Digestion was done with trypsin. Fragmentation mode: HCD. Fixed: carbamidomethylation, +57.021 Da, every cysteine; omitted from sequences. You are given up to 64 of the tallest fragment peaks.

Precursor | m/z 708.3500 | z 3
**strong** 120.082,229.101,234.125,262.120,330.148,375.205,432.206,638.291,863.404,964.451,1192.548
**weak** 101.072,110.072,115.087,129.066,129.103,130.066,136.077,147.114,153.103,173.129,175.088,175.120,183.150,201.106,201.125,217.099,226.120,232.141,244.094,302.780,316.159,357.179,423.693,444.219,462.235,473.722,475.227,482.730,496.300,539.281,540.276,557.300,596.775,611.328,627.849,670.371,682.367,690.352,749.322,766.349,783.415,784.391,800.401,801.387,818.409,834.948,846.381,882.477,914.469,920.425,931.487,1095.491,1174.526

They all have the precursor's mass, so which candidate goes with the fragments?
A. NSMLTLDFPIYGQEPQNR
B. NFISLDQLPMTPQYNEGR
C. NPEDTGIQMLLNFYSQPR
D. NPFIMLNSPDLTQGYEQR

B, namely NFISLDQLPMTPQYNEGR.

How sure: very high
Peak labels:
175.120 y1
232.141 y2
475.227 y4
638.291 y5
766.349 y6
863.404 y7
432.206 y7²⁺
964.451 y8
482.730 y8²⁺
1095.491 y9
1192.548 y10
596.775 y10²⁺
262.120 b2
375.205 b3
462.235 b4
690.352 b6
818.409 b7
931.487 b8
749.322 y6-NH3
846.381 y7-NH3
423.693 y7-NH3²⁺
473.722 y8-H2O²⁺
1174.526 y10-H2O
800.401 b7-H2O
801.387 b7-NH3
914.469 b8-NH3
234.125 a2
173.129 internal-IS-CO
201.106 internal-PM-CO
201.125 internal-IS
226.120 internal-PQ
229.101 internal-PM
244.094 internal-DQ
330.148 internal-PMT
357.179 internal-LDQ
101.072 immonium Q
120.082 immonium F
136.077 immonium Y